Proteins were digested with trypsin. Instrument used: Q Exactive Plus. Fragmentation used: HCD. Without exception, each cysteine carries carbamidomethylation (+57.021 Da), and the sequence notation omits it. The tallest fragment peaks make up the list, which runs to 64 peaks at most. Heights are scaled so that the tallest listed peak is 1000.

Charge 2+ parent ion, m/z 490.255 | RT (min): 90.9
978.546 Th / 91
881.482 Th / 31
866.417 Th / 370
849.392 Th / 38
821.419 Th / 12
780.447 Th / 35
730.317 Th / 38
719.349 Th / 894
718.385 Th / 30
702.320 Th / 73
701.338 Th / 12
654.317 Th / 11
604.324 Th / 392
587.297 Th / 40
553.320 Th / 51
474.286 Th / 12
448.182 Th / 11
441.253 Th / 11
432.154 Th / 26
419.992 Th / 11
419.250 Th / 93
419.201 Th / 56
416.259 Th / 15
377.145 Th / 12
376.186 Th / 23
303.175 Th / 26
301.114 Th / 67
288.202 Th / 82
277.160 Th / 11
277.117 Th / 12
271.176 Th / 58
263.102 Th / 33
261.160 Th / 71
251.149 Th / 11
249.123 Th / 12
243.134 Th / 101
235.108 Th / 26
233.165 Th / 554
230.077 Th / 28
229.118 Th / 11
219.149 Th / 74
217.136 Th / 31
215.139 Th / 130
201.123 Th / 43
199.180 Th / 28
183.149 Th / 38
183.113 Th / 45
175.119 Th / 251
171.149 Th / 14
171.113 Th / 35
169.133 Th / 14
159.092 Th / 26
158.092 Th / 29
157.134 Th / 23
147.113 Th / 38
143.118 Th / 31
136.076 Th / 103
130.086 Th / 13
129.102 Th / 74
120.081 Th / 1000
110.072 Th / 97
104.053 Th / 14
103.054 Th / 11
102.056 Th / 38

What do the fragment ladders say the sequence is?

The neutral mass is 978.495 Da for the 2+ precursor at m/z 490.255.

Beginning at water plus a proton (19.018), read the y ions from the C-terminus:
y1 175.119: +156.101 = R
y2 288.202: +113.083 = L/I
y 604.324: +316.122 = a gap that fits C(+57.02) + R (order open)
y 719.349: +115.025 = D
y 866.417: +147.068 = F
Taking the last y ion from MH+ leaves 113.09 = L/I

b ions read from the N-terminal end; the starting point is a proton (1.007):
b2 261.160: +260.153 = a gap that fits F + L/I (order open)
b3 376.186: +115.026 = D

These steps get as far as LFD{316.122}LR, leaving the gaps open. L is written for L/I.

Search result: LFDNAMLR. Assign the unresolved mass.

316.122: NAM, 316.121 by calculation
Whole peptide: calculated 978.496 Da, measured 978.495.

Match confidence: 0.99
Annotation: 120.081 [Imm-F], 719.349 [y6], 233.165 [a2], 604.324 [y5], 866.417 [y7], 175.119 [y1], 288.202 [y2], 702.320 [y6-NH3], 261.160 [b2], 301.114 [internal DNA], 271.176 [y2-NH3], 587.297 [y5-NH3], 849.392 [y7-NH3], 263.102 [internal FD], 158.092 [y1-NH3], 230.077 [internal DN], 432.154 [internal DNAM], 235.108 [internal FD-CO], 376.186 [b3], 104.053 [Imm-M], 377.145 [internal FDN], 701.338 [y6-H2O], 448.182 [internal FDNA]